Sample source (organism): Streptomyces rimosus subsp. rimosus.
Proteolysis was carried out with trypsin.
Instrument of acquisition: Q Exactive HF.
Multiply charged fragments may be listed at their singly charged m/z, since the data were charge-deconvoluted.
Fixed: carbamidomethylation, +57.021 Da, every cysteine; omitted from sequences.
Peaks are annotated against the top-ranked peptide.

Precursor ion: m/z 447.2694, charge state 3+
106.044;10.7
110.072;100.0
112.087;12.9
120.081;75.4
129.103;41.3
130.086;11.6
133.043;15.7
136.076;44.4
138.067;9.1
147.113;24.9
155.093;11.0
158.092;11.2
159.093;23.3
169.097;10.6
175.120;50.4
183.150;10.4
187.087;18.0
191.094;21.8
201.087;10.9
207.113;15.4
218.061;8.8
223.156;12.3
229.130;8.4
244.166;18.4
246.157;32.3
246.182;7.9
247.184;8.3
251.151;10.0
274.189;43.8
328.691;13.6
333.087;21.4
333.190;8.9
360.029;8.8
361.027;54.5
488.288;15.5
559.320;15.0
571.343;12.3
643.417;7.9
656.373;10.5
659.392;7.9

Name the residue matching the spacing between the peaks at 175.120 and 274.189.
Taking the difference yields 99.069, in agreement with valine (V), residue mass 99.068.

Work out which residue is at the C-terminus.
Arginine, written R.

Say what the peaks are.
175.120 = y1 +R | 274.189 = y2 +V | 488.288 = y4 +VD | 559.320 = y5 +A | 656.373 = y6 +P | 328.691 = y6++ | 571.343 = b5 | 158.092 = y1-NH3 | 112.087 = imm(R-NH3)

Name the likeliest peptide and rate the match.
SKLELLPAVDVR (prob. 99%)

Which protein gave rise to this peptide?
Phosphoribosyl isomerase A (priA1, A0ABY3Z9H4), residues 2 to 13.

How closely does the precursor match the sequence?
Using the theoretical m/z of 447.2696, one obtains an error of -0.5 ppm.

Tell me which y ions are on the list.
y1, y2, y4, y5 and y6.